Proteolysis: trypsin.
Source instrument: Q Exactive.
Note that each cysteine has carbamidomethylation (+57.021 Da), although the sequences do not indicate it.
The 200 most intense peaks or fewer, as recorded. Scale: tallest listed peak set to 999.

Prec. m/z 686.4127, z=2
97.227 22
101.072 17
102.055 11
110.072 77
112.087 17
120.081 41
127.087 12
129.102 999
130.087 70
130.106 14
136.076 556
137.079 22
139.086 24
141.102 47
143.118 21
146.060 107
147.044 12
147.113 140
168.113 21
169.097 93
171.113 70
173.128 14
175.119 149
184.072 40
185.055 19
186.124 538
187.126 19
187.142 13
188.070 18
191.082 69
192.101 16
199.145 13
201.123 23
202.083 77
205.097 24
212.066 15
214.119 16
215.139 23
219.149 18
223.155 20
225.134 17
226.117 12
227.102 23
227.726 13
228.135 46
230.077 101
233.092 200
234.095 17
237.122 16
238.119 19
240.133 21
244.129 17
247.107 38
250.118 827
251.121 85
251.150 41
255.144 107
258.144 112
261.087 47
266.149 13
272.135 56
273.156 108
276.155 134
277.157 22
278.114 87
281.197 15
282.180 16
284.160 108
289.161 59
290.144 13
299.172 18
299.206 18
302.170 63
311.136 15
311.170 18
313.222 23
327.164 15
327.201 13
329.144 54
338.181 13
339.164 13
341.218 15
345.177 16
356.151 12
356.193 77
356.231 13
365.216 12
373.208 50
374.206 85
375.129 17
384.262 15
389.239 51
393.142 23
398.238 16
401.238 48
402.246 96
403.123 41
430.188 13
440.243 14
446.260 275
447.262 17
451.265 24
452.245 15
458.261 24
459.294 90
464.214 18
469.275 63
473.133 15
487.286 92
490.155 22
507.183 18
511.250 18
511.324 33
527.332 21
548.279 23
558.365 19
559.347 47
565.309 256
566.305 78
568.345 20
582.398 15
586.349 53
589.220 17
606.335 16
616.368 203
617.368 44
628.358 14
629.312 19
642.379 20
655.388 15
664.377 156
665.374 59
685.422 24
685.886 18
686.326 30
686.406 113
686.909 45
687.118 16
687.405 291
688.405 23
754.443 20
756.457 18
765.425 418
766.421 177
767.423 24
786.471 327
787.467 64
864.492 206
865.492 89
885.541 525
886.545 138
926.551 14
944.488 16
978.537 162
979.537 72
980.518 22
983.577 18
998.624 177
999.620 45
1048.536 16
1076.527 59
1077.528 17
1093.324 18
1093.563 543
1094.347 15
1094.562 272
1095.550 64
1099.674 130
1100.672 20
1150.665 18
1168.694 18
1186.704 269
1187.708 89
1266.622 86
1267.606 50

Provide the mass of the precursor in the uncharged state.
1370.811 Da, which is the difference m/z − 1.00728 multiplied by 2.

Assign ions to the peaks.
immonium E 102.055 | y1-H2O 129.102 | y1-NH3 130.087 | y1-H2O iso1 130.106 | y1 147.113 | b2-H2O 168.113 | b2-NH3 169.097 | b2 186.124 | b2 iso1 187.126 | internal VAG 228.135 | b3-H2O 255.144 | y2-H2O 258.144 | b3 273.156 | y2 276.155 | y2 iso1 277.157 | internal STI-H2O 284.160 | internal AGIG 299.172 | internal STI 302.170 | internal VVAG 327.201 | internal VAGI 341.218 | b4-H2O 356.193 | b4 374.206 | y3 389.239 | b9-H2O++ 398.238 | internal STIV 401.238 | y4 446.260 | y4 iso1 447.262 | a5 459.294 | b5-H2O 469.275 | b5 487.286 | a6 558.365 | y5 559.347 | b6-H2O 568.345 | b6 586.349 | y6 616.368 | y6 iso1 617.368 | b8 756.457 | y8 786.471 | y8 iso1 787.467 | y9 885.541 | y9 iso1 886.545 | b11 983.577 | y10 998.624 | y10 iso1 999.620 | y11 1099.674 | y11 iso1 1100.672 | y12-H2O 1168.694 | y12 1186.704 | y12 iso1 1187.708

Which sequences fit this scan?
GKSTIVVAGIGIEK
Match confidence: 0.99
Probable co-eluting peptide: NYDNVTVYLNR (2+), giving y1 175.119 | b2 278.114 | y2 289.161 | b3 393.142 | y3 402.246 | b4 507.183 | y4 565.309 | y5 664.377 | y6 765.425 | y7 864.492 | y8 978.537 | y9 1093.563